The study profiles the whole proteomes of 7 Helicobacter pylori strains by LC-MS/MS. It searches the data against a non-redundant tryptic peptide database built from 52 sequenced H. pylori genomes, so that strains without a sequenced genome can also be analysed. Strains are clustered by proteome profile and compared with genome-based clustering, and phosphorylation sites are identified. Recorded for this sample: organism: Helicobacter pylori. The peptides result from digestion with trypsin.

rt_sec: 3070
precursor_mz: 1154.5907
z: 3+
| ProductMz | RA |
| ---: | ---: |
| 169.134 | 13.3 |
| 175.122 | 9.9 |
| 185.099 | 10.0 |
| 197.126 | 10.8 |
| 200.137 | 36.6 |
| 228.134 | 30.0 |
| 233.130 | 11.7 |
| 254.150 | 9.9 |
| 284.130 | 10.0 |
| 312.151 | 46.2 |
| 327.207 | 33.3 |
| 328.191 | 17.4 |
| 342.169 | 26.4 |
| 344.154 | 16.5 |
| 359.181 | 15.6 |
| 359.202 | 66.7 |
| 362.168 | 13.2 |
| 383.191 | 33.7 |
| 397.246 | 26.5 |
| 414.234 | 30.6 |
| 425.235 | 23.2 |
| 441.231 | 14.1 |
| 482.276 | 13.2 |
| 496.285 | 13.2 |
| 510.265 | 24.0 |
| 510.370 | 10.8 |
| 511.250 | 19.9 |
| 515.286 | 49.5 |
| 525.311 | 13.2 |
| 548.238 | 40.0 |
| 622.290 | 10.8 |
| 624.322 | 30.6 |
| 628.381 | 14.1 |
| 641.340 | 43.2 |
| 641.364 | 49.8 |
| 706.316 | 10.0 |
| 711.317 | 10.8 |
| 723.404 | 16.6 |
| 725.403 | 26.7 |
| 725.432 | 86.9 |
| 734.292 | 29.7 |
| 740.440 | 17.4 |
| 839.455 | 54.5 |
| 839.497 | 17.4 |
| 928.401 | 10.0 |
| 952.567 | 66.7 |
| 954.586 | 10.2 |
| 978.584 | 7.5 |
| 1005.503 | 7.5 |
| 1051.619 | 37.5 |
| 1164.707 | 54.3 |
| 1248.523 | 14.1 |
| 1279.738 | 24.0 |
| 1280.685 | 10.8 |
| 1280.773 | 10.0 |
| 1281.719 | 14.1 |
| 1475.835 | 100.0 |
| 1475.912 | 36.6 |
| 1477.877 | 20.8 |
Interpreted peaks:
- y1 +R, 175.12
- y3 +PS, 359.20
- y5 +GV, 515.29
- y6 +L, 628.38
- y7 +P, 725.43
- y9 +LN, 952.57
- y10 +V, 1051.62
- y11 +I, 1164.71
- y12 +D, 1279.74
- y14 +PV, 1475.84
- b2 +(+57.02)-GI, 228.13
- b3 +V, 327.21
- b4 +S, 414.23
- b6 +NI, 641.36
- b7 +V, 740.44
- b5-18, 510.27
- b5-17, 511.25
- b7-17, 723.40
- a2, 200.14
- int GVP, 254.15
- int PVAD, 383.19
- int PYTAD, 548.24
Proposed peptide: (+57.02)-GIVSNIVPVADMPYTADGEPVDIVLNPLGVPSR (doubtful)